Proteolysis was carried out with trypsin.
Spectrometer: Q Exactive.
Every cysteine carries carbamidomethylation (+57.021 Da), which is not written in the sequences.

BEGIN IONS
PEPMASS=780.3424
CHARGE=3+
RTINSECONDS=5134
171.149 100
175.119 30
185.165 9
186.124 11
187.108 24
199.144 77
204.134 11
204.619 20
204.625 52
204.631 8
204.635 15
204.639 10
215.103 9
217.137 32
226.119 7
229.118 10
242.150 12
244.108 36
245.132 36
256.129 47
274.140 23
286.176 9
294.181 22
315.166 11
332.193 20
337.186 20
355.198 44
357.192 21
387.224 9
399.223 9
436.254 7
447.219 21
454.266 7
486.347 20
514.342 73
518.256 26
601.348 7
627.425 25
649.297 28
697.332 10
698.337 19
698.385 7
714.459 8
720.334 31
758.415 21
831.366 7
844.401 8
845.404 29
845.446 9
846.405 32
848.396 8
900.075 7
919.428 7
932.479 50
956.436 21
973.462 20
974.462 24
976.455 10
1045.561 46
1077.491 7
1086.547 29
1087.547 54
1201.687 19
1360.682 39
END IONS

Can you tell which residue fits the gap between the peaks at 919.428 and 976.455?
The distance between the peaks is 57.027, which fits the residue mass of glycine (G), 57.021.

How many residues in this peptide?
Residue count: 21.

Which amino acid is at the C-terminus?
Residue: lysine (K).

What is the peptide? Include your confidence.
WGILDIEDCCTGAQAMADQGK (confidence 99%)

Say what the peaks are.
186.12 (y2-H2O), 187.11 (y2-NH3), 204.13 (y2), 244.11 (b2), 315.17 (y3-NH3), 332.19 (y3), 357.19 (b3), 447.22 (y4), 518.26 (y5), 649.30 (y6), 698.39 (b6), 720.33 (y7), 831.37 (y8-NH3), 848.40 (y8), 919.43 (y9), 976.46 (y10), 1077.49 (y11)

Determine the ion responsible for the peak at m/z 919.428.
The peak at m/z 919.428 belongs to y9, i.e. the last 9 residues (AQAMADQGK), charge 1+.

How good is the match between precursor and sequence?
Using the theoretical m/z of 780.3415, one obtains an error of +1.1 ppm.

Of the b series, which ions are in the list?
b2, b3 and b6.

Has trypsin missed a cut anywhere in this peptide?
No missed sites.